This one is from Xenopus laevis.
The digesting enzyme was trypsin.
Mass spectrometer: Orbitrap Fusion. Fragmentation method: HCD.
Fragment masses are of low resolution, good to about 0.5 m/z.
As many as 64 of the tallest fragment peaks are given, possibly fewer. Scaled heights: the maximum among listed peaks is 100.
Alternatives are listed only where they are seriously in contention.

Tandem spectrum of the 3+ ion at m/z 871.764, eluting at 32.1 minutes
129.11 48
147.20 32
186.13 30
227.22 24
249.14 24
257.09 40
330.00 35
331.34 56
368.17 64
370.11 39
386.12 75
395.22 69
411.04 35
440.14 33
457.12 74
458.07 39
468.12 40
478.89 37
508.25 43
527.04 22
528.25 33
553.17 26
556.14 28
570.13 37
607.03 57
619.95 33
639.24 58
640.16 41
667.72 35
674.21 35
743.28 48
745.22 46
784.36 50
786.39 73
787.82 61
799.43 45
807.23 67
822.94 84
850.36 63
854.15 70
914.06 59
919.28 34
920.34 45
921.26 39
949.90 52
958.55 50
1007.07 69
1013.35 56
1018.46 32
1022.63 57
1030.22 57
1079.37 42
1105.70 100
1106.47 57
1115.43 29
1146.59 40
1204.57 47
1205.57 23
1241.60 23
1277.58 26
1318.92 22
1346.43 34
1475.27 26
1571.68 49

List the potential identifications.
{"AENAAIQQDTPQAAVADSSAASGKPSK": 0.99}

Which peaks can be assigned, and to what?
y1 147.20; y3 331.34; y8 745.22; y10 919.28; y12 1105.70; y13 1204.57; y17 1571.68; y17(2+) 786.39; y20(2+) 958.55; y21(2+) 1022.63; y22(2+) 1079.37; b4 386.12; b5 457.12; b6 570.13; y1-H2O 129.11; b6-NH3 or y12(2+) 553.17; y7 or y15(2+) 674.21; y13 iso1 1205.57

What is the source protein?
ATPase family AAA domain-containing protein 5 isoform X1 (atad5.L, A0A8J1LW67), residues 75 to 101.

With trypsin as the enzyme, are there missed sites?
Missed cleavages: none.